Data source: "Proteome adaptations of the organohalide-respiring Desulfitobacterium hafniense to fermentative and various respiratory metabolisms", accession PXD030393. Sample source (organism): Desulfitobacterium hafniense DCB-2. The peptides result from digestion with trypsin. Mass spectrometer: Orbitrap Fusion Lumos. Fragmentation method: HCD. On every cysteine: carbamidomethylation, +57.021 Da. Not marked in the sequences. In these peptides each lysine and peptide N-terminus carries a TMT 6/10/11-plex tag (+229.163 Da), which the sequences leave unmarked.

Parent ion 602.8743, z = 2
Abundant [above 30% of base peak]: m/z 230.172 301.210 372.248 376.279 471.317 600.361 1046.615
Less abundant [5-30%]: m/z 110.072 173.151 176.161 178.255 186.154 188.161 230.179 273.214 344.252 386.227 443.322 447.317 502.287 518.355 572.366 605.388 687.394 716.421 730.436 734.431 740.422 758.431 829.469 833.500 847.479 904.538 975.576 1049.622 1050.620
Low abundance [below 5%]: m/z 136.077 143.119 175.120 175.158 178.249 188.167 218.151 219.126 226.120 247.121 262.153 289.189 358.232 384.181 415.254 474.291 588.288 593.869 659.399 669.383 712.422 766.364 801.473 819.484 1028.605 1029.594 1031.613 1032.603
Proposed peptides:
1) AAVESAAK | 99%
Modified residues: only the fixed ones
Calculated mass: 1203.7229 Da
Precursor mass error: +9.3 ppm
Protein match: Uncharacterized protein (Dhaf_1524, B8FP51)
Residues: 361-368
Taxon: Desulfitobacterium hafniense
Neutral mass: 1203.734 Da
Termini: one end was not made by the enzyme
Ion assignments: 230.172 = whole tag, 372.248 = b2, 301.210 = b1, 600.361 = b4, 471.317 = b3, 376.279 = y1, 605.388 = y4, 687.394 = b5, 734.431 = y5, 273.214 = a1, 904.538 = y7, 447.317 = y2, 833.500 = y6, 758.431 = b6, 344.252 = a2, 518.355 = y3, 829.469 = b7, 443.322 = a3, 572.366 = a4, 730.436 = a6, 716.421 = y5-18, 740.422 = b6-18, 659.399 = a5, 669.383 = b5-18, 593.869 = p-18^2, 801.473 = a7